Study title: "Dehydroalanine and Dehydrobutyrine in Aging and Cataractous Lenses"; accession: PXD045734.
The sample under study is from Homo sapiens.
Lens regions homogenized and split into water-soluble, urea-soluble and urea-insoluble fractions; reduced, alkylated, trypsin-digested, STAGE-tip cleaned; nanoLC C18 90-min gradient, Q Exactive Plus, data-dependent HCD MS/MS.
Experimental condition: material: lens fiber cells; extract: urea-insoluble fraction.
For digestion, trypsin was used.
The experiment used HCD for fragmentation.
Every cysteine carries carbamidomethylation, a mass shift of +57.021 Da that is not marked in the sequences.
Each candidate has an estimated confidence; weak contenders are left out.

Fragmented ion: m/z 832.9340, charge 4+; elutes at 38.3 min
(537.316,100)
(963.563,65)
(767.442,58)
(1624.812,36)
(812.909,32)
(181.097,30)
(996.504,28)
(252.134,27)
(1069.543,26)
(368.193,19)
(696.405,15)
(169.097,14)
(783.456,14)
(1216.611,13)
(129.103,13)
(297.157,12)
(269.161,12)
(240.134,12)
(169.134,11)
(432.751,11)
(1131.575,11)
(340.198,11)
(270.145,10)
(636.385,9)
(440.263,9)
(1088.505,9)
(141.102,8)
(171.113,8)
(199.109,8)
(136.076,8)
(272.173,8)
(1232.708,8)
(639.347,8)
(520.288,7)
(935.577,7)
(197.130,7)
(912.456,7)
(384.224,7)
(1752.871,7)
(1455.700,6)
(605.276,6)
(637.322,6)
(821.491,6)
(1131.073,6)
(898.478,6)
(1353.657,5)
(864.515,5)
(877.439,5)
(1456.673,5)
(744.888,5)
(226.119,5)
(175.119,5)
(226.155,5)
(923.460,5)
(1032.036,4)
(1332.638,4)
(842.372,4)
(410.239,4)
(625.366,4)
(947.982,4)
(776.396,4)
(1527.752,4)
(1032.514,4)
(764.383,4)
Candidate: unassigned
Observed mass: 3327.707 Da